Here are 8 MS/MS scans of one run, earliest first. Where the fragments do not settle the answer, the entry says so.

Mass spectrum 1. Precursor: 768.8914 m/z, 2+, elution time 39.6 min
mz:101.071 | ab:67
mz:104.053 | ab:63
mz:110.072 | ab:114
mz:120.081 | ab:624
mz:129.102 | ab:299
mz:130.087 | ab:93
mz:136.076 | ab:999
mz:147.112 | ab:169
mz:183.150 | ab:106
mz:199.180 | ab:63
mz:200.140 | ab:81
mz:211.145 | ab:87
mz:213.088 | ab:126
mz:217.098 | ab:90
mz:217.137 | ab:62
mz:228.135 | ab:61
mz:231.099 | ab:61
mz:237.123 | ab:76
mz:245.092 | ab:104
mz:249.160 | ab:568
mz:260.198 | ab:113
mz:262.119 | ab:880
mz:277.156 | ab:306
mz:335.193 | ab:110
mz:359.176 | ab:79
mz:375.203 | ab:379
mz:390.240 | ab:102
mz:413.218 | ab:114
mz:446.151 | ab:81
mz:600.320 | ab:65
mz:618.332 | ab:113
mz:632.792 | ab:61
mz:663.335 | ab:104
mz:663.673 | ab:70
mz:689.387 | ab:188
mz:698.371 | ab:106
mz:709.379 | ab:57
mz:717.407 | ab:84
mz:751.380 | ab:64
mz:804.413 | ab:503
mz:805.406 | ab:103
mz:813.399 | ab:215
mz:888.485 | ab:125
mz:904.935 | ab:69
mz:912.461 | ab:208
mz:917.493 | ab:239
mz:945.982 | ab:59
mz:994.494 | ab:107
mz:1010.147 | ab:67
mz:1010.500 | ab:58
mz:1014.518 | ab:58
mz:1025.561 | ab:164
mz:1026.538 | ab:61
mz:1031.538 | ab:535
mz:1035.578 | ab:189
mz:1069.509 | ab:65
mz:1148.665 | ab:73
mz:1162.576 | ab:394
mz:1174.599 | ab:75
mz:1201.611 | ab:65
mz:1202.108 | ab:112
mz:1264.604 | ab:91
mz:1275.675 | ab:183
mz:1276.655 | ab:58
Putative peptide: FNLMNIDTNDVLK, 0.99
Ions assigned: 104.053 [imm M], 120.081 [imm F], 129.102 [y1-H2O], 130.087 [y1-NH3], 147.112 [y1], 200.140 [int(NL-CO)], 228.135 [int(NL)], 245.092 [b2-NH3], 260.198 [y2], 262.119 [b2], 359.176 [int(NLM)], 375.203 [b3], 446.151 [int(DTND)], 689.387 [y6], 804.413 [y7], 917.493 [y8], 1014.518 [y9-NH3], 1031.538 [y9], 1162.576 [y10], 1275.675 [y11]

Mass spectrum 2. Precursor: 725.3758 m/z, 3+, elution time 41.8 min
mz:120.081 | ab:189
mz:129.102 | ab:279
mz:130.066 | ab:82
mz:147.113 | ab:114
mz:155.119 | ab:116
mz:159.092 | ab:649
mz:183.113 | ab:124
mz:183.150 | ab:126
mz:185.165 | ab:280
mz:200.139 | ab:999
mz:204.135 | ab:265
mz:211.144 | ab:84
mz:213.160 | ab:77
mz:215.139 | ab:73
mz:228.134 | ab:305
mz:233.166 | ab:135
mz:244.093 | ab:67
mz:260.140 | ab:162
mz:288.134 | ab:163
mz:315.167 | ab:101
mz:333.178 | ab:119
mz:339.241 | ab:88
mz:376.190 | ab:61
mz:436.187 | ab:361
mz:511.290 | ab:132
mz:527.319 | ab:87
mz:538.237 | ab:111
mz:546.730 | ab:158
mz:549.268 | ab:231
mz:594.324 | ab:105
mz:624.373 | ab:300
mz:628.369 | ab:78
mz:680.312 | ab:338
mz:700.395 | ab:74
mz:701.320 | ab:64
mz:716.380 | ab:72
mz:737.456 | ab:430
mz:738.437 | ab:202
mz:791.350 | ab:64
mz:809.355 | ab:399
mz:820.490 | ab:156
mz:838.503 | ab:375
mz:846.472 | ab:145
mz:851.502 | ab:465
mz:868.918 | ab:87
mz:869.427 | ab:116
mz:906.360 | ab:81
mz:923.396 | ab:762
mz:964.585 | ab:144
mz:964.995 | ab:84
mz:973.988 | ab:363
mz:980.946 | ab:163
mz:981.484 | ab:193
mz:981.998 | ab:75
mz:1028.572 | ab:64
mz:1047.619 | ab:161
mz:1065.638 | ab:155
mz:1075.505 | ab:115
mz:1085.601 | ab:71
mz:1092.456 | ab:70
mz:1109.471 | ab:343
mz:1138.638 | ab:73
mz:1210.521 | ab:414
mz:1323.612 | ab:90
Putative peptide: NLPIKGDIITWNEMLCEGK, 0.90
Ions assigned: 129.102 [y1-H2O], 147.113 [y1], 159.092 [imm W], 183.150 [int(LP-CO)], 200.139 [a2], 204.135 [y2], 211.144 [int(LP)], 215.139 [int(IT)], 228.134 [b2], 244.093 [int(NE)], 260.140 [int(TW-CO)], 288.134 [int(TW)], 315.167 [y3-H2O], 333.178 [y3], 339.241 [int(PIK)], 436.187 [y4], 511.290 [int(PIKGD)], 546.730 [y9-NH3^2], 549.268 [y5], 624.373 [int(PIKGDI)], 680.312 [y6], 791.350 [y7-H2O], 809.355 [y7], 851.502 [b8], 868.918 [y15^2], 869.427 [y15^2 13C], 906.360 [y8-NH3], 923.396 [y8], 964.585 [b9], 964.995 [y17-H2O^2], 973.988 [y17^2], 1047.619 [b10-H2O], 1065.638 [b10], 1092.456 [y9-NH3], 1109.471 [y9], 1210.521 [y10], 1323.612 [y11]

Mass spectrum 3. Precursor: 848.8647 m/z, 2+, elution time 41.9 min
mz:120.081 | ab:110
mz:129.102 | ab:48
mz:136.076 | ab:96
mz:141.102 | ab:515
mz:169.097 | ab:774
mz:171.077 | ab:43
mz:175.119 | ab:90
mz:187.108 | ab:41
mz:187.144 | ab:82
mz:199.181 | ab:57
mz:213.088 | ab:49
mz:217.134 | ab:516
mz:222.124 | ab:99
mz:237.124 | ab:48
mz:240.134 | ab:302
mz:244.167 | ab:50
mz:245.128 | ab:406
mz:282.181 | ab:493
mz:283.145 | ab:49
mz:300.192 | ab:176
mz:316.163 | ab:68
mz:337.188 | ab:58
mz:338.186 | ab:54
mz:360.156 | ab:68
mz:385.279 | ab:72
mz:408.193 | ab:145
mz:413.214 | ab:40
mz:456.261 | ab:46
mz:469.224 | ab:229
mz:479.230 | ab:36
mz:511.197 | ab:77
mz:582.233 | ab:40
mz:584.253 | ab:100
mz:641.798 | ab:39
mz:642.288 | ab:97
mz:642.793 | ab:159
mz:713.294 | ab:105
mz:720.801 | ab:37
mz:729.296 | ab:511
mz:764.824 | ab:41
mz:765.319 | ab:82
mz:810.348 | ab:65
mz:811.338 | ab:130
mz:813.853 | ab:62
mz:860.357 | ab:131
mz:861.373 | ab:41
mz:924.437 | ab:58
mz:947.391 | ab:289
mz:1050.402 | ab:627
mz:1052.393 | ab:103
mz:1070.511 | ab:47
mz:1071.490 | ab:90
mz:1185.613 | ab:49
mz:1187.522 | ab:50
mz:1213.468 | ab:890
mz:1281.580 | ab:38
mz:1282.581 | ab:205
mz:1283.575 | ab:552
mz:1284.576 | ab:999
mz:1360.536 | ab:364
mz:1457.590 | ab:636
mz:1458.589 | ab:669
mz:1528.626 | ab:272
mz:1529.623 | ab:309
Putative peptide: PAPFYC[+71.0371]SFEDMYR, 0.90
Ions assigned: 120.081 [imm F], 136.076 [imm Y], 141.102 [a2], 169.097 [b2], 175.119 [y1], 338.186 [y2], 408.193 [int(PFY)], 413.214 [b4], 469.224 [y3], 479.230 [int(APFY)], 584.253 [y4], 713.294 [y5], 764.824 [y11^2], 860.357 [y6], 947.391 [y7], 1528.626 [y11], 1529.623 [y11 13C]

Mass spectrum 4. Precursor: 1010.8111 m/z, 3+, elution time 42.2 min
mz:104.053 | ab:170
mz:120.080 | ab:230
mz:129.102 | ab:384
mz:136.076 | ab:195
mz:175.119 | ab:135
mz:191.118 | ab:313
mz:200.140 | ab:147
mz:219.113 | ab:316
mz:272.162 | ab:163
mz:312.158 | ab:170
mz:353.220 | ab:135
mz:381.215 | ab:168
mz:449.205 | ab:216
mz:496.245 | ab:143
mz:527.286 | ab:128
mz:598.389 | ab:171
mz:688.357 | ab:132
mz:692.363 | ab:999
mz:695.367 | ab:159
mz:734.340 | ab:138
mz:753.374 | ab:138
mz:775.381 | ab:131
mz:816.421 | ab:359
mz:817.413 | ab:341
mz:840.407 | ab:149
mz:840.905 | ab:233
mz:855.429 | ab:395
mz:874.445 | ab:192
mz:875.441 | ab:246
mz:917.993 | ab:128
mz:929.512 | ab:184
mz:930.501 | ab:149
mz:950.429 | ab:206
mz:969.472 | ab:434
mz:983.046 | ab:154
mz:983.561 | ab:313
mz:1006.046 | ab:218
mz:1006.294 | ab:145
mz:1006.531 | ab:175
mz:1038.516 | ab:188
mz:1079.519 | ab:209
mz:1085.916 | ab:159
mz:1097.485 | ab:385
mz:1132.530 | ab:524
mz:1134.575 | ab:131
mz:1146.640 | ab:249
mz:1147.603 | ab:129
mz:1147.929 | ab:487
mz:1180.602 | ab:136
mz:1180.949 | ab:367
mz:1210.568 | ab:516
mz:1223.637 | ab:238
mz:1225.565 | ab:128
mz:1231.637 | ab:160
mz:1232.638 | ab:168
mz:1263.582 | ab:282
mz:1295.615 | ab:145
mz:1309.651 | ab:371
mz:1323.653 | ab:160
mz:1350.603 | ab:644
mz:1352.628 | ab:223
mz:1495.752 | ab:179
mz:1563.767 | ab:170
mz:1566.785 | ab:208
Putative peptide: AFETMGSKLNMLENISMYNYPVDYAK picked at isotope +1, 0.95
Ions assigned: 104.053 [imm M], 120.080 [imm F], 129.102 [y1-H2O], 136.076 [imm Y], 191.118 [a2], 200.140 [y2-H2O], 219.113 [b2], 312.158 [int(PVD)], 381.215 [y3], 449.205 [b4], 496.245 [y4], 692.363 [y6], 840.407 [b15^2], 840.905 [b15^2 13C], 855.429 [y7], 969.472 [y8], 1079.519 [b10], 1132.530 [y9], 1210.568 [b11], 1263.582 [y10], 1323.653 [b12], 1350.603 [y11]

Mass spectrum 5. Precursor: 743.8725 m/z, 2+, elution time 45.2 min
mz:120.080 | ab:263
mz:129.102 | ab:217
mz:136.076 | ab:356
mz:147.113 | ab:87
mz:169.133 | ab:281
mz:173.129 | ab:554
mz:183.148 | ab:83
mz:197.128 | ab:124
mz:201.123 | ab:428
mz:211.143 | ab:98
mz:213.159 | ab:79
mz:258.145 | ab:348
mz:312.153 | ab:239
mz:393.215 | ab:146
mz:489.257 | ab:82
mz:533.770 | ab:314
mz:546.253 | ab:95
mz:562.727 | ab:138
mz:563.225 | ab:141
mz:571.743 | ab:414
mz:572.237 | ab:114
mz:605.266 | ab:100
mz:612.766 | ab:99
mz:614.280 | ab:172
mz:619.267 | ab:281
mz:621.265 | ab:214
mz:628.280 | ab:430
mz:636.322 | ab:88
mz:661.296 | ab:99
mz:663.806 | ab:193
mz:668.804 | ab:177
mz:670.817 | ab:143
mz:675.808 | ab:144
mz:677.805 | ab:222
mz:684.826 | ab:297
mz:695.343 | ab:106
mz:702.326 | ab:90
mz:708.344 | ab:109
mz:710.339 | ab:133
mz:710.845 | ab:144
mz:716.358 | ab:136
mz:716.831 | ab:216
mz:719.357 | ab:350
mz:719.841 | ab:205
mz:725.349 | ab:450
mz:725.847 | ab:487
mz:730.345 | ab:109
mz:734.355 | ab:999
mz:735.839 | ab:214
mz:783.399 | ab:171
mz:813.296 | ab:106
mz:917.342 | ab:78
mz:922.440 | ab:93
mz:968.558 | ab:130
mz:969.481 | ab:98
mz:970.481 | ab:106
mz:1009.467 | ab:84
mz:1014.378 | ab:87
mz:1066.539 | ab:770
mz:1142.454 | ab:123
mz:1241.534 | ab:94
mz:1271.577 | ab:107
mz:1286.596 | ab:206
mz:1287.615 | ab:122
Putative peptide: SIGYPWFFNEVK, 0.99
Ions assigned: 120.080 [imm F], 129.102 [y1-H2O], 136.076 [imm Y], 147.113 [y1], 173.129 [a2], 201.123 [b2], 258.145 [b3], 489.257 [y4], 533.770 [y8^2], 783.399 [y6], 969.481 [y7], 970.481 [y7 13C], 1066.539 [y8], 1286.596 [y10]

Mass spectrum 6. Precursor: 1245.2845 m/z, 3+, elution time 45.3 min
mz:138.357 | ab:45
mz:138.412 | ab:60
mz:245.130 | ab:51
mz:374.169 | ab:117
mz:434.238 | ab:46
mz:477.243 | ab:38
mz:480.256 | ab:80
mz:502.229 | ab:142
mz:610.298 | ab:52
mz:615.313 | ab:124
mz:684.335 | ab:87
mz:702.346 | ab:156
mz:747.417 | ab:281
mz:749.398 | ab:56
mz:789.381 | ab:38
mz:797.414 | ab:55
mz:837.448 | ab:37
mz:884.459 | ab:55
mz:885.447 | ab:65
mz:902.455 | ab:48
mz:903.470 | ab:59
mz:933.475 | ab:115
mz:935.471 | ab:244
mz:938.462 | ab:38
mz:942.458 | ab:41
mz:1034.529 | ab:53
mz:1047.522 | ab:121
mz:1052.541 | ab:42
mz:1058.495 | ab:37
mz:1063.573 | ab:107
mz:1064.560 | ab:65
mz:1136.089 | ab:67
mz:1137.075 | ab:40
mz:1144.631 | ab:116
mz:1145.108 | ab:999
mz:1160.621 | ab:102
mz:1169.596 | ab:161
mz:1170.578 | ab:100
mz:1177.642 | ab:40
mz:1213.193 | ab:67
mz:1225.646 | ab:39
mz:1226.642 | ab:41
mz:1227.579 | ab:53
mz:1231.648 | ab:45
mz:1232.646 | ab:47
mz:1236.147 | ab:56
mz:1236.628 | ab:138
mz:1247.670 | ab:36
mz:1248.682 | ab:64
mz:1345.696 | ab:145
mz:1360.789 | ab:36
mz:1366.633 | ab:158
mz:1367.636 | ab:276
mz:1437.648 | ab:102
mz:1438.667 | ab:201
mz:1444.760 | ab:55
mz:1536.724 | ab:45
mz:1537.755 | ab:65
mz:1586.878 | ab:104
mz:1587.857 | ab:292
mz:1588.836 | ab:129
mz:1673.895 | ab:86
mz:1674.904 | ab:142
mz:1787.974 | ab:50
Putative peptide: ASYVTEKYNLPC[+71.0371]FSDDTGLLVNALNGEPGIYAAR picked at isotope +1, 0.90
Ions assigned: 480.256 [y4], 747.417 [y7], 933.475 [y9], 942.458 [b8], 1047.522 [y10], 1160.621 [y11], 1169.596 [b10], 1231.648 [y12], 1232.646 [y12 13C], 1345.696 [y13], 1444.760 [y14]

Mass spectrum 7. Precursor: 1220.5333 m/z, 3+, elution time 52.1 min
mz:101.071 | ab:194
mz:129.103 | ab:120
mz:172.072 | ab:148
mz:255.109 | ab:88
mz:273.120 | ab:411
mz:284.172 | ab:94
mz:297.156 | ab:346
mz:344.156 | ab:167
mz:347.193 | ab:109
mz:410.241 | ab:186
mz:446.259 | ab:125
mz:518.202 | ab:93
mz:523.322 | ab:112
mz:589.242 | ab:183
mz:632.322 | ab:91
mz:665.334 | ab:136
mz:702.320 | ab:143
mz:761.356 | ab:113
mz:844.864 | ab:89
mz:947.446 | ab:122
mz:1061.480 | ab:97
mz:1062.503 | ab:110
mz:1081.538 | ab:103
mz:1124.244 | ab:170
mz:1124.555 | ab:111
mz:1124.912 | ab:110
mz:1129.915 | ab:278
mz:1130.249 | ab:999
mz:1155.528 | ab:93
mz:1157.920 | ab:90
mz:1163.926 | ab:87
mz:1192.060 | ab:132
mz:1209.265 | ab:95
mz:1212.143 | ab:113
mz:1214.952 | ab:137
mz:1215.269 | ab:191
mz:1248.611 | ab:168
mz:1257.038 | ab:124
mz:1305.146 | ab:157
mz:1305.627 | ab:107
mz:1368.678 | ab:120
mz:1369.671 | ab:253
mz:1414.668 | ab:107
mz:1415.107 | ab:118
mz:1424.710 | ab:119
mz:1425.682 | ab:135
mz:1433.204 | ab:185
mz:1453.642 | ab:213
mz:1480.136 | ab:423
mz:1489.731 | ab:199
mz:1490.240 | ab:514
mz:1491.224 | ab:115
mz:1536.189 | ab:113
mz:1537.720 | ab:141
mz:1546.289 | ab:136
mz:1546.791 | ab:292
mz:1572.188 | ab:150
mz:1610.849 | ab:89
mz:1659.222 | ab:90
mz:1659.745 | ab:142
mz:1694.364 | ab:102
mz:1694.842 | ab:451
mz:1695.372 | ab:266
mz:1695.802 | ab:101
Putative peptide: SGQAC[Propionamide]AIMNSLGFENAYNLEGGFMNWEGEVAEK plus a sodium ion in place of a proton (+21.982 Da), site not determined, 0.40
Ions assigned: 101.071 [imm Q], 129.103 [y1-H2O], 255.109 [b3-H2O], 273.120 [b3], 344.156 [b4], 347.193 [y3], 446.259 [y4], 518.202 [b5], 589.242 [b6], 632.322 [y6], 702.320 [b7], 761.356 [y7], 947.446 [y8], 1061.480 [y9], 1257.038 [y22^2], 1453.642 [y13], 1536.189 [y27^2], 1695.802 [y15]

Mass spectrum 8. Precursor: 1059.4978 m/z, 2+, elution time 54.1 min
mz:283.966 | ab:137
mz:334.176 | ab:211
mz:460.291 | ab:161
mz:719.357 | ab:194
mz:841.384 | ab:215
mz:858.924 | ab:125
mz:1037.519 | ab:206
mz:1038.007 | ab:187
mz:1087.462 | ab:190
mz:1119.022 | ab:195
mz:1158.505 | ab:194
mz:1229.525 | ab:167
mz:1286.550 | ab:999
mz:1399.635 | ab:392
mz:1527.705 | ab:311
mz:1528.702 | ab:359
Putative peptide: YGIAWGAIGAAMDCYDTALR, 0.90
Ions assigned: 334.176 [b3], 460.291 [y4], 719.357 [b7], 841.384 [y7], 1087.462 [y9], 1158.505 [y10], 1229.525 [y11], 1286.550 [y12], 1399.635 [y13], 1527.705 [y15], 1528.702 [y15 13C]

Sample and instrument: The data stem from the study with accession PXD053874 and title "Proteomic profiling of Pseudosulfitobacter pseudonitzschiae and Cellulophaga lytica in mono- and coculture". Organisms in this study: Cellulophaga lytica and Pseudosulfitobacter pseudonitzschiae. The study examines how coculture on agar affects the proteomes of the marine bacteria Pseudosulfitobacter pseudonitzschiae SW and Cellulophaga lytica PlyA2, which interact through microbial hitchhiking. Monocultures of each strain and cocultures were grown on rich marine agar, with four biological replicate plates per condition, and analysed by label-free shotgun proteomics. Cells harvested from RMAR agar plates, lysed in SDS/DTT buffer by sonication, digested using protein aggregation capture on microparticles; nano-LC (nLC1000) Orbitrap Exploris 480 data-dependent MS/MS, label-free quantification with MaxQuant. Recorded for this sample: material: cells from agar colonies; medium: RMAR agar (1.2% agar). The digesting enzyme was trypsin. Data were collected with HCD fragmentation on Orbitrap Exploris 480.